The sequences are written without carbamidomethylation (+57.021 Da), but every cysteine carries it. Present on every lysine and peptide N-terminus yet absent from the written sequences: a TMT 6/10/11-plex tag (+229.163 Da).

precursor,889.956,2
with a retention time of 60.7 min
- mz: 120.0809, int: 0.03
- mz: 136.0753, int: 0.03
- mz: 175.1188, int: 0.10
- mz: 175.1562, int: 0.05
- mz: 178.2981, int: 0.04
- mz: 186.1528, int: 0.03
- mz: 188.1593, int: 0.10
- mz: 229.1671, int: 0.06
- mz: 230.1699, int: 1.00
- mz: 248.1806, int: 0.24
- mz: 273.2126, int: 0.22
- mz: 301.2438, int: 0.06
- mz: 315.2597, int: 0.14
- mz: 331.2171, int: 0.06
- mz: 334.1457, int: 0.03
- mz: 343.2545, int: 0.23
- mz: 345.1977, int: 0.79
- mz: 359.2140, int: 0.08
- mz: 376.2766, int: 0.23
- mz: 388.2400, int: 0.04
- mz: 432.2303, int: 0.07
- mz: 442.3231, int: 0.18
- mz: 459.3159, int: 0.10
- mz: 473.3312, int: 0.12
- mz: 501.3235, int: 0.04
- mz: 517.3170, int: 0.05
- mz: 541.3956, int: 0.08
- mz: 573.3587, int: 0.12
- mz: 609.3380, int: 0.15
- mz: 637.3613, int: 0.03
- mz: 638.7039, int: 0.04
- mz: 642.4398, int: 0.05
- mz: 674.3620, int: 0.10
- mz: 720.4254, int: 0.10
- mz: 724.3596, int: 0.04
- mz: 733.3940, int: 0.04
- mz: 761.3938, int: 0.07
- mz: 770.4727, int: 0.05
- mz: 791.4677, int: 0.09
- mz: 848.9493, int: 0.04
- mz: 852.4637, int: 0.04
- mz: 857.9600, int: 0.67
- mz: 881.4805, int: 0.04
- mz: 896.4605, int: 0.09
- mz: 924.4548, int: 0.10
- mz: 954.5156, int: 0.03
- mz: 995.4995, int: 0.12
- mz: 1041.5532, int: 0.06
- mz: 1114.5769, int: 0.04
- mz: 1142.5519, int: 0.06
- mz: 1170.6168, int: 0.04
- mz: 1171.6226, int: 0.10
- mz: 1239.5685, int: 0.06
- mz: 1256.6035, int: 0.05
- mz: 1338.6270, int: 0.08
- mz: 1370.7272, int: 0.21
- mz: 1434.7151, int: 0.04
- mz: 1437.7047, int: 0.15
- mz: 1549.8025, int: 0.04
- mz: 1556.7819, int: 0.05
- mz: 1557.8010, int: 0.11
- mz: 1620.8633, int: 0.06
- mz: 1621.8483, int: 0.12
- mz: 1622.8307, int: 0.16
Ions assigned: [(376.28, "y1 +K"), (637.36, "y3 +NM[Oxidation]"), (1434.72, "y10"), (345.20, "b1 +N[Deamidated]"), (432.23, "b2 +S"), (674.36, "b4 +LE"), (761.39, "b5 +S"), (924.45, "b6 +Y"), (995.50, "b7 +A"), (1142.55, "b8 +F"), (1256.60, "b9 +N"), (459.32, "y2-CH4SO"), (573.36, "y3-CH4SO"), (720.43, "y4-CH4SO"), (791.47, "y5-CH4SO"), (1041.55, "y7-CH4SO"), (1370.73, "y10-CH4SO"), (1239.57, "b9-NH3"), (517.32, "a3"), (733.39, "a5"), (896.46, "a6"), (857.96, "prec-CH4SO²⁺"), (120.08, "F immonium"), (136.08, "Y immonium"), (230.17, "tag ion")]
Peptide candidates:
- N[Deamidated]SLESYAFNM[Oxidation]K 0.99
Monoisotopic mass: 1777.8962 Da
Share of listed intensity explained: 57%
Bonds covered: 9 of 10
Measured neutral mass: 1777.897 Da

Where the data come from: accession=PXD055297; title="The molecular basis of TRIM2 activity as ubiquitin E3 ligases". Organisms in this study: Homo sapiens and Mus musculus. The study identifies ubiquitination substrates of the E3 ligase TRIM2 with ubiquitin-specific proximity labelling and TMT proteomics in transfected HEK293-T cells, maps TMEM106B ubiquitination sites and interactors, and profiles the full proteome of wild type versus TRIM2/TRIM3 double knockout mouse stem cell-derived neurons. Proteins were cut into peptides with trypsin. Fragmentation was carried out by HCD.